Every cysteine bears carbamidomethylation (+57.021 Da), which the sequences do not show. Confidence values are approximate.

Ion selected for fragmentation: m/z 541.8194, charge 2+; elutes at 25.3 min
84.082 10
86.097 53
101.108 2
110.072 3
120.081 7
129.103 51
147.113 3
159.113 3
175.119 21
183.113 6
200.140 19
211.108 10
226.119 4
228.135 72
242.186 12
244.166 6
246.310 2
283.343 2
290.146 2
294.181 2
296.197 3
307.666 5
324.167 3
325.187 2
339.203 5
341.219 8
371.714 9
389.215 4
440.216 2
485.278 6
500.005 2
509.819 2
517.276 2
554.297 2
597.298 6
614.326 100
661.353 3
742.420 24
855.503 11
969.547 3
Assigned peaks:
175.12: y1
290.15: y2
389.22: y3
517.28: y4
614.33: y5
307.67: y5^2+
742.42: y6
371.71: y6^2+
855.50: y7
969.55: y8
485.28: y8^2+
228.14: b2
341.22: b3
597.30: y5-17
211.11: b2-17
339.20: b6-17^2+
200.14: a2
226.12: internal PQ
242.19: internal IK
325.19: internal PQV
440.22: internal PQVD
84.08: imm. K-17
86.10: imm. L/I
101.11: imm. K
Best match: INIKPQVDR
Probability: 0.99
Could also be: none close
PTMs: none; Calculated monoisotopic mass: 1081.6244 Da; Precursor error: -0.1 ppm; Explained intensity: 80%; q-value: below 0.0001; Source protein: adenosylhomocysteinase (ahcy, A0A8C4ESD6); Location: 327-335; Protein's organism: Dicentrarchus labrax; Neutral mass: 1081.624 Da

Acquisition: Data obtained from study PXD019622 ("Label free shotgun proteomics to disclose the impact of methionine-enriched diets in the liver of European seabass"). Sampled organism(s): Dicentrarchus labrax. The sample: material: liver; time: 85 days of feeding. Digest: trypsin. The spectra were recorded on Q Exactive.